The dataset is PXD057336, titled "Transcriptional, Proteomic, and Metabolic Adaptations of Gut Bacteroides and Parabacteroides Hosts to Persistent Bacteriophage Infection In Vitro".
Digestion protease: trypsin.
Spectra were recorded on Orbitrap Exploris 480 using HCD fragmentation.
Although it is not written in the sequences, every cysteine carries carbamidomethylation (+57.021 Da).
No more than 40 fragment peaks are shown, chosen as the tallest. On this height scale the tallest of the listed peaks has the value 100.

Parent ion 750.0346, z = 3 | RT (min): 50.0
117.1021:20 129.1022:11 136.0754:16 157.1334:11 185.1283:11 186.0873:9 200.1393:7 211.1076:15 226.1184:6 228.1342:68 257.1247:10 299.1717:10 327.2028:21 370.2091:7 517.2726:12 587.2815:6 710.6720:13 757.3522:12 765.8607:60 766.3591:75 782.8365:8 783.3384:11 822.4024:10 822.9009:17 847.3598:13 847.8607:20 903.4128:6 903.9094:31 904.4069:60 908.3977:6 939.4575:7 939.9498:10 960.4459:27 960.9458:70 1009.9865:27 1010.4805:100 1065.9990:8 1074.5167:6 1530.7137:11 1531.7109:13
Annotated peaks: 1530.7137 y13, 765.8607 y13^2+, 822.4024 y14^2+ +I, 939.4575 y16^2+ +AY, 185.1283 b2 +LA, 299.1717 b3 +N, 370.2091 b4 +A, 129.1022 y1-H2O, 757.3522 y13-NH3^2+, 587.2815 b6-NH3, 157.1334 a2, 136.0754 imm(Y), 766.3591 y13^2+ isotope, 822.9009 y14^2+ isotope, 1531.7109 y13 isotope
Likeliest peptide: LANAAYIPQNDNTNKTDQQK as its M+1 isotope (0.25); LANAAYIPQN[+0.9840]DNTNKTDQQK (0.20); LANAAYIPQNDN[+0.9840]TNKTDQQK (0.15); LANAAYIPQNDNTN[+0.9840]KTDQQK (0.15)
Neutral mass: 2247.082 Da (M+1 peak)